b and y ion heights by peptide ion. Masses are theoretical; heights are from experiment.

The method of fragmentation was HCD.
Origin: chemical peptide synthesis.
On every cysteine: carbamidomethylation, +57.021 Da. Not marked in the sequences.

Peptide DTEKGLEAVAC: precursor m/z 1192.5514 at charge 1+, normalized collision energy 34
179.0485 16 y1
217.0819 19 b2
250.0856 20 y2
346.1245 25 b3
349.1540 7 y3
420.1911 2 y4
474.2195 35 b4
531.2409 100 b5
549.2337 4 y5
644.3250 90 b6
662.3178 3 y6
719.3392 5 y7
773.3676 70 b7
844.4047 77 b8
847.4342 27 y8
943.4731 64 b9
976.4768 5 y9
1014.5102 29 b10
1077.5245 5 y10

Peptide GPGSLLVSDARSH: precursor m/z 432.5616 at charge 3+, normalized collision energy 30
155.0815 28 b2
156.0768 9 y1
212.1030 15 b3
235.6271 29 y4++
243.1088 3 y2
293.1406 2 y5++
299.1350 6 b4
336.6566 22 y6++
386.1908 14 y7++
399.2099 3 y3
412.2191 5 b5
442.7329 13 y8++
470.2470 36 y4
499.2749 7 y9++
525.3031 5 b6
542.7909 5 y10++
571.3016 14 y11++
585.2739 22 y5
672.3060 100 y6
771.3744 55 y7
884.4584 16 y8

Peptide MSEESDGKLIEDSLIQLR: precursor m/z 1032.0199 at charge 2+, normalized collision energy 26
175.1190 18 y1
219.0798 6 b2
288.2030 6 y2
348.1224 7 b3
416.2616 36 y3
477.1650 9 b4
529.3456 15 y4
642.4297 6 y5
679.2239 22 b6
692.9116 8 y12++
729.4617 55 y6
750.4250 8 y13++
793.9410 33 y14++
844.4887 28 y7
858.4623 25 y15++
864.3404 34 b8
922.9836 22 y16++
966.4996 22 y17++
973.5313 77 y8
977.4244 55 b9
1086.6154 89 y9
1090.5085 40 b10
1199.6995 100 y10
1219.5511 17 b11
1327.7944 10 y11
1334.5780 33 b12
1384.8158 37 y12
1499.8428 16 y13
1586.8748 14 y14
1647.7782 9 b15

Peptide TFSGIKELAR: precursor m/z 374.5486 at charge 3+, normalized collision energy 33
175.1190 41 y1
246.1561 10 y2
249.1234 4 b2
308.6925 14 y5++
359.2401 30 y3
365.2345 4 y6++
393.7452 9 y7++
437.2613 33 y8++
438.7449 4 b8++
488.2827 100 y4
510.7955 7 y9++
616.3777 76 y5
729.4617 6 y6
786.4832 12 y7
873.5153 6 y8

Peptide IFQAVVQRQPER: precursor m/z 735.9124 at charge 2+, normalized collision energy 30
175.1190 100 y1
261.1598 15 b2
401.2143 34 y3
460.2554 20 b4
529.2729 23 y4
541.8069 5 y9++
559.3239 19 b5
605.8362 16 y10++
679.3704 24 y11++
912.5010 4 y7
942.5519 23 b8
1070.6106 29 b9
1296.7059 61 b11

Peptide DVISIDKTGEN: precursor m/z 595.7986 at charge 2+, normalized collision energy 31
133.0608 17 y1
215.1026 100 b2
319.1248 1 y3
328.1867 24 b3
388.6929 4 y7++
415.2187 11 b4
420.1725 5 y4
432.2089 1 y8++
488.7509 8 y9++
548.2675 10 y5
663.2944 37 y6
776.3785 27 y7
863.4105 71 y8
872.4724 1 b8
976.4946 17 y9
1058.5364 3 b10

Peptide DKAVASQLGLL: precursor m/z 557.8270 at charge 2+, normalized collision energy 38
132.1019 100 y1
244.1292 25 b2
245.1860 60 y2
286.6556 4 b6++
302.2074 6 y3
315.1663 36 b3
350.6848 6 b7++
407.2269 3 b8++
414.2347 44 b4
415.2915 5 y4
435.7376 1 b9++
485.2718 44 b5
572.3038 16 b6
700.3624 75 b7
813.4465 7 b8
870.4680 33 b9
983.5520 3 b10

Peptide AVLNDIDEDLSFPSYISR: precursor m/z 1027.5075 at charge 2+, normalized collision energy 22
171.1128 4 b2
175.1190 3 y1
262.1510 12 y2
284.1969 4 b3
375.2350 9 y3
398.2398 3 b4
513.2667 10 b5
538.2984 4 y4
625.3304 4 y5
626.3508 9 b6
722.3832 100 y6
741.3777 5 b7
869.4516 34 y7
870.4203 8 b8
885.9127 5 y15++
942.4547 18 y16++
956.4836 35 y8
985.4473 10 b9
1069.5676 11 y9
1098.5314 12 b10
1184.5946 12 y10
1185.5634 12 b11
1313.6372 9 y11
1332.6318 10 b12
1428.6642 31 y12
1429.6846 8 b13
1541.7482 8 y13
1656.7751 6 y14
1770.8181 4 y15
1792.8640 2 b16